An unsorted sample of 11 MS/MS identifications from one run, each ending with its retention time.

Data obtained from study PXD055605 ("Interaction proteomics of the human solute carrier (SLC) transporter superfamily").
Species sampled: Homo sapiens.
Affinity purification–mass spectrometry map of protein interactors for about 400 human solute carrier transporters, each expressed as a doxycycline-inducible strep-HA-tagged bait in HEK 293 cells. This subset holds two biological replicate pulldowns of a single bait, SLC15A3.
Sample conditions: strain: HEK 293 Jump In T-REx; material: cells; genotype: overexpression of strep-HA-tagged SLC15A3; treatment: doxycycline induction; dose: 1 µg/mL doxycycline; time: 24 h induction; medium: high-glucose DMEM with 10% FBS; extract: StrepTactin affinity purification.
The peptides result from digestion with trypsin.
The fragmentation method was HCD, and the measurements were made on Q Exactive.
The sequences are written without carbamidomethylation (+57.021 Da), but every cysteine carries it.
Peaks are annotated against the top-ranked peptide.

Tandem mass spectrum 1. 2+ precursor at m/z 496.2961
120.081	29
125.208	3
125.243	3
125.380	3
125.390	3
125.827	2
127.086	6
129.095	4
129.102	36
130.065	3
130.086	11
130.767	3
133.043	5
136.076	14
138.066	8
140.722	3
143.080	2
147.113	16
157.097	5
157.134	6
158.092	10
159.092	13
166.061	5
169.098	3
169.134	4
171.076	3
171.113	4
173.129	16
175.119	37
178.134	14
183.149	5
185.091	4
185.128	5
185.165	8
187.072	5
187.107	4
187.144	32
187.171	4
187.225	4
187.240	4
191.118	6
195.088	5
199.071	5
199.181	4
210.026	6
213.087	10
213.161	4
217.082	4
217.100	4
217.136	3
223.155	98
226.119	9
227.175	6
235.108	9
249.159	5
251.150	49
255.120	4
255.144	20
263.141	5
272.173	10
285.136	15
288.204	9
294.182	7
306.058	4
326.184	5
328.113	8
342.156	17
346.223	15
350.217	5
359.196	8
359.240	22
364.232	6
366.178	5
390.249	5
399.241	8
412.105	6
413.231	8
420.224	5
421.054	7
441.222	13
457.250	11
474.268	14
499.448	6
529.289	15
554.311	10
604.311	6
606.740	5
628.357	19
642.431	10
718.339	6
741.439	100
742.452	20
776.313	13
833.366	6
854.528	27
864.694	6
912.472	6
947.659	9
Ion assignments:
* 741.439 = y6
* 223.155 = a2
* 251.150 = b2
* 175.119 = y1
* 854.528 = y7
* 255.144 = y2-17
* 628.357 = y5
* 346.223 = b3-18
* 529.289 = y4
* 159.092 = imm. W
* 272.173 = y2
* 158.092 = y1-17
* 399.241 = internal LVW
* 364.232 = b3
* 326.184 = y3-17
Potential peptides: {"HILVWAPR": "99%"}
RT: 72.5 min

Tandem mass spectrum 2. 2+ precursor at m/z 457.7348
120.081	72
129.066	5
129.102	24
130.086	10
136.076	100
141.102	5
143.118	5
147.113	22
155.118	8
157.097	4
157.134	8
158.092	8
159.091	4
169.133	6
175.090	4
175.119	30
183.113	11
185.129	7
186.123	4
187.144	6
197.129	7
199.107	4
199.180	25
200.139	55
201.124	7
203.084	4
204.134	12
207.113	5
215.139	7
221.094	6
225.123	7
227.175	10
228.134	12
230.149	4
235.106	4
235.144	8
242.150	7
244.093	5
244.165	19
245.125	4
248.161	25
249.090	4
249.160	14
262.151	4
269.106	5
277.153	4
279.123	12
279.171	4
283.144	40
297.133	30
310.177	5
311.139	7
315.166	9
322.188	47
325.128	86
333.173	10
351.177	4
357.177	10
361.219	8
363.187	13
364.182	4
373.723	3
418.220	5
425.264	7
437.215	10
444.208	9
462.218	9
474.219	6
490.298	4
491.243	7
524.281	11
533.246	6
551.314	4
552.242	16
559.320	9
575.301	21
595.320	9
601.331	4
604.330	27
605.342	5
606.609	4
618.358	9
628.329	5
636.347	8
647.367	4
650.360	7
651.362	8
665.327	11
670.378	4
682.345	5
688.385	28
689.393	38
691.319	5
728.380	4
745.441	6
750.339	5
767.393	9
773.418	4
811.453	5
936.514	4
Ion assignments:
* 136.076 = imm. Y
* 120.081 = imm. F
* 283.144 = a2
* 604.330 = y5
* 248.161 = y2
* 129.102 = y1-18
* 147.113 = y1
* 363.187 = y3
* 130.086 = y1-17
* 357.177 = internal LQD
* 767.393 = y6
* 311.139 = b2
* 491.243 = y4
* 474.219 = y4-17
* 750.339 = b6-18
* 230.149 = y2-18
Potential peptides: {"FYLQDTK": "99%"}
RT: 52.1 min

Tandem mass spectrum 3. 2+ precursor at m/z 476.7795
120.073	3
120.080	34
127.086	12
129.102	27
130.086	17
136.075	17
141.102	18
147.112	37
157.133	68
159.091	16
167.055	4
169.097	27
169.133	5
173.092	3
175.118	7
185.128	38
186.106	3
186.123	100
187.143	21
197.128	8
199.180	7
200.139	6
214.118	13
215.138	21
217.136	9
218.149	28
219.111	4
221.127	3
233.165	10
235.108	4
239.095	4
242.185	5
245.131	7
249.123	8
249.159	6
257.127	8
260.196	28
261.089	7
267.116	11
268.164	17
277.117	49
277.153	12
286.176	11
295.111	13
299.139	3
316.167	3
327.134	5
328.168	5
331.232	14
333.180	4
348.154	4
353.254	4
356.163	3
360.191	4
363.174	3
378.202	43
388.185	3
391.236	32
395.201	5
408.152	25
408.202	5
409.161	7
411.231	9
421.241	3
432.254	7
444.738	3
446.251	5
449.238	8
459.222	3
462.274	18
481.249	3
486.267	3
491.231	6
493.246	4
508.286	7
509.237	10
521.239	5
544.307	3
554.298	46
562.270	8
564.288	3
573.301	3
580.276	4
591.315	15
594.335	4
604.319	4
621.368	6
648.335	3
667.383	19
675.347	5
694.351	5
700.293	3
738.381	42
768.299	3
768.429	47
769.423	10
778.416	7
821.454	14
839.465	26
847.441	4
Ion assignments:
* 157.133 = a2
* 768.429 = y6
* 554.298 = y4
* 378.202 = internal TLY
* 185.128 = b2
* 147.112 = y1
* 391.236 = y3
* 260.196 = y2
* 129.102 = y1-18
* 839.465 = y7
* 667.383 = y5
* 130.086 = y1-17
* 136.075 = imm. Y
* 268.164 = b3-18
* 821.454 = y7-18
* 286.176 = b3
* 509.237 = internal TLYM
* 411.231 = y7-18^2+
* 449.238 = internal ATLY
* 242.185 = y2-18
* 675.347 = b6-18
* 360.191 = internal TLY-18
* 544.307 = b5-18
Potential peptides: {"LATLYMLK": "99%"}
RT: 90.5 min

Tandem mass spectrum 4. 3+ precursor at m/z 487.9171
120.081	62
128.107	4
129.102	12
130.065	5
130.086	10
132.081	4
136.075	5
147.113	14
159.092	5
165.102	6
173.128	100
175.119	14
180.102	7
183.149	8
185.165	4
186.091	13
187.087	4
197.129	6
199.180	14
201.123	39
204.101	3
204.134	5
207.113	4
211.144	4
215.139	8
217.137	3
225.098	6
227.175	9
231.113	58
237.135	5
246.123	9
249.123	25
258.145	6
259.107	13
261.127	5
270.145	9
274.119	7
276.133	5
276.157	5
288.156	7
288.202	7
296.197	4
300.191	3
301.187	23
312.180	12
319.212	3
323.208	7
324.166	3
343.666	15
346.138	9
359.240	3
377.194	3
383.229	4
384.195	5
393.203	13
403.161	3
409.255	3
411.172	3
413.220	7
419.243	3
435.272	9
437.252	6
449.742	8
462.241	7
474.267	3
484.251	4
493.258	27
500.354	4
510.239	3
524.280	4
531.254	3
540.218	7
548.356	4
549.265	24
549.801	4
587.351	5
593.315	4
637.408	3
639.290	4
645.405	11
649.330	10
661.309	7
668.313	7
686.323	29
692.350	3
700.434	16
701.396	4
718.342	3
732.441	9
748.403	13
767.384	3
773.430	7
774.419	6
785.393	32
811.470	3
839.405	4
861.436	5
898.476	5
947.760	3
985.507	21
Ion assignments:
* 120.081 = imm. F
* 785.393 = y6
* 686.323 = y5
* 493.258 = y8^2+
* 249.123 = a2
* 549.265 = y4
* 985.507 = y8
* 343.666 = y5^2+
* 147.113 = y1
* 259.107 = b2-18
* 393.203 = y6^2+
* 129.102 = y1-18
* 130.086 = y1-17
* 346.138 = b3-18
* 270.145 = internal SLS-18
* 449.742 = y7^2+
* 540.218 = internal HSWE
* 668.313 = y5-18
* 288.156 = internal SLS
* 258.145 = y2-18
* 437.252 = internal SIVH
* 159.092 = imm. W
* 276.157 = y2
* 898.476 = y7
* 384.195 = y6-18^2+
* 549.801 = y9^2+
* 593.315 = y10^2+
* 484.251 = y8-18^2+
* 403.161 = internal SWE
* 767.384 = y6-18
* 531.254 = y4-18
* 324.166 = internal VHS
* 300.191 = internal SIV
Potential peptides: {"EFSLSIVHSWEK": "99%"}
RT: 98.9 min

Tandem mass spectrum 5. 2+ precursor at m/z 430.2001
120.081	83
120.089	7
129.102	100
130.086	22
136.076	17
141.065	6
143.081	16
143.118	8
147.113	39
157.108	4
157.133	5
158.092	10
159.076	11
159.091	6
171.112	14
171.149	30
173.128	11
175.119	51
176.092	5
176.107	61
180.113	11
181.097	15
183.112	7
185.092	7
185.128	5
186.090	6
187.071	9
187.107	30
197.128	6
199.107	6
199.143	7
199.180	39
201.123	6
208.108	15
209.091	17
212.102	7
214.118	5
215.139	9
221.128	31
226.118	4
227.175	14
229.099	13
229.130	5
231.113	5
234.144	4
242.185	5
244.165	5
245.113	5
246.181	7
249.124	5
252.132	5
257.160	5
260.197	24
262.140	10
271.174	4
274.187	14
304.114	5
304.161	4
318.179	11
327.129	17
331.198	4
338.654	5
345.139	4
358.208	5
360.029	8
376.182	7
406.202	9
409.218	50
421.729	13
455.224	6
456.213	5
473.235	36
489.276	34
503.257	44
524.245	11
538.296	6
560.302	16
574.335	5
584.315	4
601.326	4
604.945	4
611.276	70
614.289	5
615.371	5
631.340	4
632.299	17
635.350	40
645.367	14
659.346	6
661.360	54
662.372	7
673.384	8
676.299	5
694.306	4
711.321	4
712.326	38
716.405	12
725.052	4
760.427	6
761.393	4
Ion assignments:
* 120.081 = imm. F
* 611.276 = y5
* 175.119 = y1
* 409.218 = y3
* 712.326 = y6
* 221.128 = a2
* 136.076 = imm. Y
* 524.245 = y4
* 158.092 = y1-17
* 231.113 = b2-18
* 249.124 = b2
* 229.130 = y2-17
* 304.114 = internal TSD
* 157.108 = y1-18
Potential peptides: {"FTSDYAR": "99%"}
RT: 33.6 min

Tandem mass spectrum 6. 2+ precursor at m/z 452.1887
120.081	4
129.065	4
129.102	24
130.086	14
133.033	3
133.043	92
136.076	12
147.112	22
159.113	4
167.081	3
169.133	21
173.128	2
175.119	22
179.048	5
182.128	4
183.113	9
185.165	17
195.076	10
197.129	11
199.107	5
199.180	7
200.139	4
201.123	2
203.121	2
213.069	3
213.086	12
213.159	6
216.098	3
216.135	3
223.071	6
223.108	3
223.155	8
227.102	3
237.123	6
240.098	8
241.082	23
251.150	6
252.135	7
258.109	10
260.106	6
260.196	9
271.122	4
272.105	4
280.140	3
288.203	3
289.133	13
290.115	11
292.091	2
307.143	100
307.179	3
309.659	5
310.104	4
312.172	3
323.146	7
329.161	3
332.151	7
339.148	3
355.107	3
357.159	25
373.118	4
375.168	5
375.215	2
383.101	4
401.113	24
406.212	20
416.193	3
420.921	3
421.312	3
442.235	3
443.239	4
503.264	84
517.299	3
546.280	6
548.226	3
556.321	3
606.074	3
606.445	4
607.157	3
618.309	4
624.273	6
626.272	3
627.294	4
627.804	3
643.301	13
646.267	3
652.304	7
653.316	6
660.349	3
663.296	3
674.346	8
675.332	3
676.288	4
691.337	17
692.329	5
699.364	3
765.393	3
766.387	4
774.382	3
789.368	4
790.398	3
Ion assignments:
* 307.143 = y2
* 133.043 = imm. C(cam)
* 503.264 = y4
* 357.159 = internal CPV
* 129.102 = y1-18
* 401.113 = b3
* 241.082 = b2
* 147.112 = y1
* 406.212 = y3
* 130.086 = y1-17
* 289.133 = y2-18
* 213.086 = a2
* 290.115 = y2-17
* 332.151 = y5^2+
* 252.135 = y4^2+
* 223.071 = b2-18
* 383.101 = b3-18
* 373.118 = a3
* 646.267 = y5-17
* 663.296 = y5
Potential peptides: {"[Gln->pyro-Glu]-QECPVCK": "99%"}
RT: 30.0 min

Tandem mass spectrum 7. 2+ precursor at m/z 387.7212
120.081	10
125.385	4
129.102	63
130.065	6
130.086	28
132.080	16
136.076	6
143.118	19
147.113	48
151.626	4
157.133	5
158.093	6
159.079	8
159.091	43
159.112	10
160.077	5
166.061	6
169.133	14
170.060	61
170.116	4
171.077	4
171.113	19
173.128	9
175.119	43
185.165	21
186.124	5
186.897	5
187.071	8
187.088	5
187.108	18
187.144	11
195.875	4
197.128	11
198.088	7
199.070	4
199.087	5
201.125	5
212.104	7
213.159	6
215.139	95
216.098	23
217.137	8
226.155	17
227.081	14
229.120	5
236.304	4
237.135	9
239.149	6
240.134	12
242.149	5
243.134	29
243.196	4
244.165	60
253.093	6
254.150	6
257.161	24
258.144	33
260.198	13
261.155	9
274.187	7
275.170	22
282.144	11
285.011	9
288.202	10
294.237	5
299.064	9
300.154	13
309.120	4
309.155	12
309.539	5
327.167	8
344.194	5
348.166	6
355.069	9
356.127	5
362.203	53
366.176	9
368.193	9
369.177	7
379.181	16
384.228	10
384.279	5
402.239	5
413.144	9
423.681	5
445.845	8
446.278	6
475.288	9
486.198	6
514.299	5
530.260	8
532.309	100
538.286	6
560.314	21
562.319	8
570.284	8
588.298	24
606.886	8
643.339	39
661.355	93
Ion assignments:
* 532.309 = y5
* 215.139 = a2
* 661.355 = y6
* 129.102 = y1-18
* 362.203 = y3
* 147.113 = y1
* 643.339 = y6-18
* 258.144 = y2-17
* 243.134 = b2
* 130.086 = y1-17
* 257.161 = y2-18
* 275.170 = y2
* 300.154 = b3
* 282.144 = b3-18
* 475.288 = y4
* 514.299 = y5-18
* 344.194 = y3-18
Potential peptides: {"IEGLSQK": "99%"}
RT: 32.1 min

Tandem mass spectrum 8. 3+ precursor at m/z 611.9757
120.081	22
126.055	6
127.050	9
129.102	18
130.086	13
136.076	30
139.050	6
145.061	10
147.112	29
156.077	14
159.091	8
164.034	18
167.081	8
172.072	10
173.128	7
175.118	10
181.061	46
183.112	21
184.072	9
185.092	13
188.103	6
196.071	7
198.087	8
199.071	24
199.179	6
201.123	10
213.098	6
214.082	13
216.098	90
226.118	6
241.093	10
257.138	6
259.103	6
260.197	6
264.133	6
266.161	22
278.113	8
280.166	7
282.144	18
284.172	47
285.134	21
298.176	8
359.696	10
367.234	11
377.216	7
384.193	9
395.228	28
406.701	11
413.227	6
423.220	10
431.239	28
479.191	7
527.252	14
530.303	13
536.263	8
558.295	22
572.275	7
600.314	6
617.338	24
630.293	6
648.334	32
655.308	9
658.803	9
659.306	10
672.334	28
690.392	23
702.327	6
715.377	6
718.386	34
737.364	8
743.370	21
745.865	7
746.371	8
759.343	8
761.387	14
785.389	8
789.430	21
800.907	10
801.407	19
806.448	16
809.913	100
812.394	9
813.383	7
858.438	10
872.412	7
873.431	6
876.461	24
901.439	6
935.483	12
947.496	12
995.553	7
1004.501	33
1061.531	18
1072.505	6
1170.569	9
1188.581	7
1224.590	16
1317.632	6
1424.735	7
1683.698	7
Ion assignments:
* 809.913 = y15^2+
* 216.098 = b2
* 284.172 = y2
* 718.386 = y6
* 136.076 = imm. Y
* 147.112 = y1
* 395.228 = internal PPSI
* 672.334 = internal PPSIYN
* 431.239 = y3
* 876.461 = y8
* 199.071 = b2-17
* 617.338 = y5
* 558.295 = internal PPSIY
* 120.081 = imm. F
* 266.161 = y2-18
* 789.430 = y7
* 183.112 = internal SI-18
* 285.134 = internal FH
* 801.407 = y15-17^2+
* 129.102 = y1-18
* 1061.531 = y10
* 282.144 = internal PPS
* 1224.590 = y11
* 761.387 = y14^2+
* 185.092 = internal PS
* 530.303 = y4
* 130.086 = y1-17
* 947.496 = y9
* 201.123 = internal SI
* 800.907 = y15-18^2+
* 858.438 = y8-18
* 359.696 = y6^2+
* 167.081 = internal PS-18
* 278.113 = internal YN
* 298.176 = internal PSI
* 198.087 = b2-18
* 280.166 = internal PSI-18
* 173.128 = internal SI-28
* 1424.735 = y13
* 600.314 = y5-17
* 188.103 = a2
* 257.138 = internal FH-28
* 226.118 = internal QP
* 264.133 = internal PPS-18
* 413.227 = y3-18
Potential peptides: {"SQPPSIYNASATSVFHK": "99%"}
RT: 75.4 min

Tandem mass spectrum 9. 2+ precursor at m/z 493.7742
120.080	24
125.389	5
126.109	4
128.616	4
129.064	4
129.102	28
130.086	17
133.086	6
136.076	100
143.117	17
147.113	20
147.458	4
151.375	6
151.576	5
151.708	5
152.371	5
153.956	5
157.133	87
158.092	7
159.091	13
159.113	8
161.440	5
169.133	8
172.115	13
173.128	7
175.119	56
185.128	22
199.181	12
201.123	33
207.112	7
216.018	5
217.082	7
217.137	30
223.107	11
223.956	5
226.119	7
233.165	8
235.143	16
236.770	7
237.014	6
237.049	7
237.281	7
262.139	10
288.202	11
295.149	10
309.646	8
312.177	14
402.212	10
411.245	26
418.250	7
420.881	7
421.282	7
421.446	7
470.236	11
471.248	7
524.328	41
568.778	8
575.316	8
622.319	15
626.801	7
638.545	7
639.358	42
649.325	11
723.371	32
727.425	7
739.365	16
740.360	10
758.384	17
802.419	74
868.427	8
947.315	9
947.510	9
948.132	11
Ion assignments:
* 136.076 = imm. Y
* 157.133 = a2
* 802.419 = y6
* 175.119 = y1
* 639.358 = y5
* 524.328 = y4
* 411.245 = y3
* 185.128 = b2
* 312.177 = y2
* 295.149 = y2-17
* 158.092 = y1-17
Potential peptides: {"AIYDIVHR": "99%"}
RT: 60.0 min

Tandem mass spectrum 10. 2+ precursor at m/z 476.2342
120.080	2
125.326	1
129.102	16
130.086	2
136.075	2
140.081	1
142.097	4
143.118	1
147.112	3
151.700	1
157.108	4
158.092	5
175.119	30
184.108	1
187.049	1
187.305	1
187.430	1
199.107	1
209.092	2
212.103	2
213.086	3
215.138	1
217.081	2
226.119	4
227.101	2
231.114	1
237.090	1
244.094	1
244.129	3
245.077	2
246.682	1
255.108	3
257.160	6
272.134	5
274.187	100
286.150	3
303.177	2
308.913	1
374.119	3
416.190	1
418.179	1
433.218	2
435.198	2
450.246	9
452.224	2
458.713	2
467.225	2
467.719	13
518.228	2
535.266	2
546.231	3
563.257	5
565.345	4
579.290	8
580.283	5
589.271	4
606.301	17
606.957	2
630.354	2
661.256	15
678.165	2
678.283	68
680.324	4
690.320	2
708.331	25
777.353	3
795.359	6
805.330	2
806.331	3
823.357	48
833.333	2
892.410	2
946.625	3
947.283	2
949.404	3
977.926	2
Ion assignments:
* 274.187 = y2
* 678.283 = b5
* 175.119 = y1
* 661.256 = b5-17
* 467.719 = prec-17^2+
* 257.160 = y2-17
* 795.359 = y6
* 158.092 = y1-17
* 563.257 = b4
* 272.134 = b2
* 157.108 = y1-18
* 255.108 = b2-17
* 777.353 = b6
* 546.231 = b4-17
* 435.198 = b3
* 467.225 = prec-18^2+
* 535.266 = a4
* 136.075 = imm. Y
* 244.094 = internal QD
Potential peptides: {"RDYQDVR": "99%"}
RT: 21.9 min

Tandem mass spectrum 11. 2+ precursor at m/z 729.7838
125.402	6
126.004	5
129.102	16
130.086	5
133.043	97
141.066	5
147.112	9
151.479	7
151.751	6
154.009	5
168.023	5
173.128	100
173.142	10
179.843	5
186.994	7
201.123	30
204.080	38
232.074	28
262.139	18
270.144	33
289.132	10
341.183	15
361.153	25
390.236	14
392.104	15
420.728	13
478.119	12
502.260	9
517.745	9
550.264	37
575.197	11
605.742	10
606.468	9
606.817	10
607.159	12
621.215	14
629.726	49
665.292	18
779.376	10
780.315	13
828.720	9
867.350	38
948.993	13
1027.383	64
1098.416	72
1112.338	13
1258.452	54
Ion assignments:
* 173.128 = a2
* 133.043 = imm. C(cam)
* 1098.416 = y9
* 1027.383 = y8
* 1258.452 = y10
* 629.726 = y10^2+
* 867.350 = y7
* 204.080 = internal CA-28
* 550.264 = y4
* 201.123 = b2
* 232.074 = internal CA
* 361.153 = b3
* 665.292 = y5
* 262.139 = y2
* 129.102 = y1-18
* 392.104 = internal CAC
* 390.236 = y3
* 621.215 = y10-17^2+
* 780.315 = y6
* 478.119 = internal CSDD
* 289.132 = internal CK
* 147.112 = y1
* 130.086 = y1-17
Potential peptides: {"SLCACSDDCKDK": "99%"}
RT: 21.4 min